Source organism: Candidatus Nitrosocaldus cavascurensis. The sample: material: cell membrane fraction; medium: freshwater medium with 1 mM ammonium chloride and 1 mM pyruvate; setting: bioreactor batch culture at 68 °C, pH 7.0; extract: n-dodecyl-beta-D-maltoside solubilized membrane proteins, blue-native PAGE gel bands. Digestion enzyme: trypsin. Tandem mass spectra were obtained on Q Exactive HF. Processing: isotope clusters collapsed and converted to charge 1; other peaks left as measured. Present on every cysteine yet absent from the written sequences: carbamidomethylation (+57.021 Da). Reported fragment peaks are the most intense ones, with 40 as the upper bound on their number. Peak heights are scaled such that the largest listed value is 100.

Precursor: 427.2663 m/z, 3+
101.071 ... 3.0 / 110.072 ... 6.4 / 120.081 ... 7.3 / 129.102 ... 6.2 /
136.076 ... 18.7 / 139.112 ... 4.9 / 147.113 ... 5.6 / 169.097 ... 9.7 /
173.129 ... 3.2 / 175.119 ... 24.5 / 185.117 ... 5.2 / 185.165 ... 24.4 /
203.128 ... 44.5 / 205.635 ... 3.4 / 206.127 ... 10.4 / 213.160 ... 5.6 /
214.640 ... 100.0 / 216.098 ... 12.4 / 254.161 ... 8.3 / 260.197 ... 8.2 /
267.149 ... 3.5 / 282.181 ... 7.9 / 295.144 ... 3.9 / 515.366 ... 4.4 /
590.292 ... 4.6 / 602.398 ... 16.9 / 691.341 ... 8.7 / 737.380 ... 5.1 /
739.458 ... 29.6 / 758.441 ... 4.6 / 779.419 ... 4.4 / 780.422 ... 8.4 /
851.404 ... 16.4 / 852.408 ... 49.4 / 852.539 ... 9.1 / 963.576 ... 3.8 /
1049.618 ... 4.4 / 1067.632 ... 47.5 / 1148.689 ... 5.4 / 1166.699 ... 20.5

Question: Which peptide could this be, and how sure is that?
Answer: IVSQLHSVLKR
Certainty: 99%
Other contenders: none

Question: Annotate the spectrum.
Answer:
imm Q 101.071
imm H 110.072
y1 175.119
a2 185.165
b2 213.160
b3-H2O 282.181
y4 515.366
y5 602.398
y6 739.458
y7 852.539
y8-NH3 963.576
y9-H2O 1049.618
y9 1067.632
y10-H2O 1148.689
y10 1166.699

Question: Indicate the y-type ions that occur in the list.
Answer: y1, y4, y5, y6, y7, y9 and y10.

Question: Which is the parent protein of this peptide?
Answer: DUF373 family protein (NCAV_0927, A0A2K5AR73), residues 105 to 115.

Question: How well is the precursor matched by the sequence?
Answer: theoretical_mz=427.2663; error=-0.1 ppm.

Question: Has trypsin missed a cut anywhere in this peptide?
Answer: The count is 1, after K10.